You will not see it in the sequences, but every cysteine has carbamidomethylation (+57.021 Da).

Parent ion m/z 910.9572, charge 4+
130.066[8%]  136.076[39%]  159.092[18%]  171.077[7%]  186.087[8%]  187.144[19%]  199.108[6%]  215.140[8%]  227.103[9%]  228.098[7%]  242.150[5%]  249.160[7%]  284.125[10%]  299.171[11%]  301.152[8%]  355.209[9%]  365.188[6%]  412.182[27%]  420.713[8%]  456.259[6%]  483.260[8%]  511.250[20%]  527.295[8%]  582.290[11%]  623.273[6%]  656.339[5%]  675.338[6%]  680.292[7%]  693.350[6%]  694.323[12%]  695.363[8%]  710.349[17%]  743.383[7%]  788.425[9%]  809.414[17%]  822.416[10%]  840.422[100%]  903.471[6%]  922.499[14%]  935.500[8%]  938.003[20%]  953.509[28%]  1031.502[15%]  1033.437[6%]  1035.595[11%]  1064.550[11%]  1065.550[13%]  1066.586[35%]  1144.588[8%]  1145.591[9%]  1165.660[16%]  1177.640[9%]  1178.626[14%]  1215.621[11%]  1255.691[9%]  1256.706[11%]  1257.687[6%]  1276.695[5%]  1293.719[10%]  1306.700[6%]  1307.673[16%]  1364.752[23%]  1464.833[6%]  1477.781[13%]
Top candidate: ISTDNDNSWVSTGLYLPEGQVAQVLLPSEATHAK
Reliability: fairly confident
Mods: none | Molecular formula: C160H250N42O55 | Precursor mass error: -1.6 ppm | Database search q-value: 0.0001 | Protein: TRPM8 channel-associated factor 3 (Tcaf3, Q6QR59) | Position in protein: 527-560 | Neutral mass: 3639.800 Da | Stretches of unproven order: I1-W9, V10-L16, P17-V21, P27-S28, H32-K34
Matched peaks:
* 136.076 = imm. Y
* 159.092 = imm. W
* 186.087 = int. GQ
* 199.108 = int. PE-CO
* 227.103 = int. PE
* 284.125 = int. PEG
* 299.171 = int. QVA
* 355.209 = y3
* 412.182 = int. PEGQ
* 420.713 = y8++
* 456.259 = y4
* 511.250 = int. PEGQV
* 527.295 = y5
* 582.290 = int. PEGQVA
* 656.339 = y6
* 822.416 = y8-H2O
* 840.422 = y8
* 935.500 = y9-H2O
* 938.003 = y18++
* 953.509 = y9
* 1033.437 = b9
* 1066.586 = y10
* 1165.660 = y11
* 1276.695 = y12-NH3
* 1293.719 = y12
* 1364.752 = y13

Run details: Sample origin: Mus musculus. The digestion used trypsin. Instrument: Q Exactive; fragmentation: HCD.